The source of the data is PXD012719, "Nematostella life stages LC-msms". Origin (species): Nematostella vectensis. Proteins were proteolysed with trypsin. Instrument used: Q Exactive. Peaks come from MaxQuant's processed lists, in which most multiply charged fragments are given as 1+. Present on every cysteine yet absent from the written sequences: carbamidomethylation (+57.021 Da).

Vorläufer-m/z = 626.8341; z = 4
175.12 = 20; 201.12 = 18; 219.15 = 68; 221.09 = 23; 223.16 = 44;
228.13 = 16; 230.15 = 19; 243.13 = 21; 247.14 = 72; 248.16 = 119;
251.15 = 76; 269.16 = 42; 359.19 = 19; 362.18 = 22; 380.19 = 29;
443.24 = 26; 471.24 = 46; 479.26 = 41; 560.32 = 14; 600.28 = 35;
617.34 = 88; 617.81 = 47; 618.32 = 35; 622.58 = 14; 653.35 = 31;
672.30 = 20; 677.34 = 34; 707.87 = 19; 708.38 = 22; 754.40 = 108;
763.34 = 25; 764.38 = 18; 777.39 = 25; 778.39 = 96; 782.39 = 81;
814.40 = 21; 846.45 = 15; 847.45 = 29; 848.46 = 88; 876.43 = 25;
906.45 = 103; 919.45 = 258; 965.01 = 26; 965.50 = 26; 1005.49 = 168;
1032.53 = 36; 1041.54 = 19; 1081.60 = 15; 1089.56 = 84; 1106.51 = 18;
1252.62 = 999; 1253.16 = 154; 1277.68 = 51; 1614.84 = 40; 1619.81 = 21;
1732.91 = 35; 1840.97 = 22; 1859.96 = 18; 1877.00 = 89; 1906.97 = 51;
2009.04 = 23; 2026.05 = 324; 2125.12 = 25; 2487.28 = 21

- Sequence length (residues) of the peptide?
  Residue count: 24.

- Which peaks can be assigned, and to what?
  175.12 y1
560.32 y5
617.34 y6
754.40 y7
1041.54 y10
1277.68 y12
707.87 y13++
1614.84 y15
965.01 y19++
2026.05 y20
2125.12 y21
251.15 b2
380.19 b3
479.26 b4
777.39 b8
2009.04 y20-NH3
362.18 b3-H2O
1619.81 b16-H2O
1732.91 b17-H2O
223.16 a2
622.58 precursor-NH3++++
228.13 internal-GGI

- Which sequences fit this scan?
  HLEVPSGGISLHHVSSIHGSAINR 99%

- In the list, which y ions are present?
  y1, y5, y6, y7, y10, y12, y13, y15, y19, y20 and y21.

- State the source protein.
  Phytanoyl-CoA dioxygenase (NEMVEDRAFT_v1g238707, A7RJA0), residues 239 to 262.